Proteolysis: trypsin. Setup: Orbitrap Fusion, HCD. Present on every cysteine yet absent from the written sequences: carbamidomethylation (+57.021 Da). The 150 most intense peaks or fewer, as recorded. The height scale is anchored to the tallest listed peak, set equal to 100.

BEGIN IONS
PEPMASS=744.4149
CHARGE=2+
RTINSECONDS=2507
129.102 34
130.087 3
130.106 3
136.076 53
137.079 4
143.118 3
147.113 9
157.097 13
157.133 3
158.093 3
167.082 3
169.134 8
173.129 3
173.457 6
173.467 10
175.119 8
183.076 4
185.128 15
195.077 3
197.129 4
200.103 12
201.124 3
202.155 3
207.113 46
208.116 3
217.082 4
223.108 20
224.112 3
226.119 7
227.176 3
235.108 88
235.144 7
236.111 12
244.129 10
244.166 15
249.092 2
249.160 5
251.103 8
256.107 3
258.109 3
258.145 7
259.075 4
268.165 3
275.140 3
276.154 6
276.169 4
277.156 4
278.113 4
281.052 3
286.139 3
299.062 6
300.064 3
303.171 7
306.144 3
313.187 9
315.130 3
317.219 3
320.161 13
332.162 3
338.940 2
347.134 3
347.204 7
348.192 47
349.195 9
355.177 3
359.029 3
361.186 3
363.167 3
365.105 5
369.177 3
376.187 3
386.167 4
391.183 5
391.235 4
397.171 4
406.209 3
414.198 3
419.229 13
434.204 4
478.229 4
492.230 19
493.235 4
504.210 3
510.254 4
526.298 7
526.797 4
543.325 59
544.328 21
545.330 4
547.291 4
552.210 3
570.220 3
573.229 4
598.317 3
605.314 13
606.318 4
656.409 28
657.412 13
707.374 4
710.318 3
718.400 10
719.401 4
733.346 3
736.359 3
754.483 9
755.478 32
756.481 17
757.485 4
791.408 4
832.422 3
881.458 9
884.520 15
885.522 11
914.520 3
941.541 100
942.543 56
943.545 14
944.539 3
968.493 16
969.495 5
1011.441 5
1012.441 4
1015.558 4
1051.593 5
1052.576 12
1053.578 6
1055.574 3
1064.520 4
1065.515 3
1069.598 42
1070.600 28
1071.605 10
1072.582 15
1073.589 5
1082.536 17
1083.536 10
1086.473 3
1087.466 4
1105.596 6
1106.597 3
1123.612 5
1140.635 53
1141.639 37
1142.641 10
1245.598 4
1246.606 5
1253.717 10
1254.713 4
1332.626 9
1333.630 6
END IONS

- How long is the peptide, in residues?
  The peptide has 14 residues.

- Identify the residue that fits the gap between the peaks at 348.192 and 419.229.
  The gap amounts to 71.037; the matching residue is alanine (A) at residue mass 71.037.

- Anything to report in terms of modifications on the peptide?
  Nope.

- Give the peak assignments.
  941.541 y9, 235.108 b2, 543.325 y5, 942.543 y9 M+1, 136.076 imm(Y), 1140.635 y11, 348.192 b3, 207.113 a2, 1069.598 y10, 1141.639 y11 M+1, 755.478 y7, 1070.600 y10 M+1, 656.409 y6, 544.328 y5 M+1, 756.481 y7 M+1, 185.128 IA internal, 884.520 y8, 943.545 y9 M+2, 419.229 b4, 657.412 y6 M+1, 1052.576 y10-NH3, 200.103 AQ internal, 236.111 b2 M+1, 885.522 y8 M+1, 1071.605 y10 M+2, 1142.641 y11 M+2, 1253.717 y12, 313.187 IAQ internal, 349.195 b3 M+1, 169.134 PV-CO internal, 175.119 y1, 347.204 y3, 526.298 y5-NH3, 1053.578 y10-NH3 M+1, 249.160 YI-CO internal, 1051.593 y10-H2O, 1123.612 b11-H2O, 386.167 AQGE internal, 757.485 y7 M+2, 277.156 YI internal, 391.235 a4, 545.330 y5 M+2, 1254.713 y12 M+1, 276.169 y2, 197.129 PV internal, 137.079 imm(Y) M+1, 547.291 b5, 286.139 GEV internal, 832.422 b8, 208.116 a2 M+1, 733.346 b7, 414.198 QGEV internal, 157.133 IA-CO internal, 315.130 QGE internal, 268.165 PVA internal, 158.093 y1-NH3

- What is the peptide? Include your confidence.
  - AYIAQGEVLPVATR | near certain, 99%

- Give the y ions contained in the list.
  y1, y2, y3, y5, y6, y7, y8, y9, y10, y11 and y12.

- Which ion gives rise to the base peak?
  You are looking at y9 at m/z 941.541, which corresponds to the last 9 residues (GEVLPVATR), charge 1+.

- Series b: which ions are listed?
  b2, b3, b4, b5, b7 and b8.

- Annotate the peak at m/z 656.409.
  The identity of the m/z 656.409 peak is y6: the last 6 residues (LPVATR), charge 1+.